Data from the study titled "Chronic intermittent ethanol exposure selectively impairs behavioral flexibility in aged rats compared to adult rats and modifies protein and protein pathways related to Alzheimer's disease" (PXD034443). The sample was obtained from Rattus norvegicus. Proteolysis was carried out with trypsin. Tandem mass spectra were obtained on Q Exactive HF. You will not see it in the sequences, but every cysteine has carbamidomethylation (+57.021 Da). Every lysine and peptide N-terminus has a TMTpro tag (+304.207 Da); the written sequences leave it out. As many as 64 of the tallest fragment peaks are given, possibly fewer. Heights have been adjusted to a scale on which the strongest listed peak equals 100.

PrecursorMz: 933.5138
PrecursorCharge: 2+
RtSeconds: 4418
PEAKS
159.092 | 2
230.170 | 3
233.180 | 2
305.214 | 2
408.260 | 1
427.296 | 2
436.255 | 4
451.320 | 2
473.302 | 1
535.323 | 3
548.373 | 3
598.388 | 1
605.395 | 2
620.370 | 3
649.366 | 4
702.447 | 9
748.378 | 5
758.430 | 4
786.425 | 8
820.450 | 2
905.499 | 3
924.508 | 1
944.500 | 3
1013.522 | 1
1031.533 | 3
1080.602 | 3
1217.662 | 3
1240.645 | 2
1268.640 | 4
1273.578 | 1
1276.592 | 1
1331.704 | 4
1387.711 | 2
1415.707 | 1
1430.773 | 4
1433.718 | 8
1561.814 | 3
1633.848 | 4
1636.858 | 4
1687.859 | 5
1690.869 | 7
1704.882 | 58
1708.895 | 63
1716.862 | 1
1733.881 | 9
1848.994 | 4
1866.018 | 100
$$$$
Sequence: MVNHFIAEFK and a sodium ion in place of a proton (+21.982 Da), position not fixed by the fragments
Probability correct: 40%
Next best: none found
Measured neutral mass: 1865.013 Da
Marked peaks:
m/z 305.214: tag ion
m/z 408.260: a1+
m/z 436.255: b1+
m/z 451.320: y1+
m/z 535.323: b2+
m/z 598.388: y2+
m/z 649.366: b3+
m/z 758.430: a4+
m/z 786.425: b4+
m/z 820.450: y4+
m/z 924.508: precursor-H2O++
m/z 1080.602: y6+
m/z 1217.662: y7+
m/z 1240.645: a8+
m/z 1268.640: b8+
m/z 1331.704: y8+
m/z 1387.711: a9+
m/z 1415.707: b9+
m/z 1430.773: y9+
m/z 1866.018: precursor+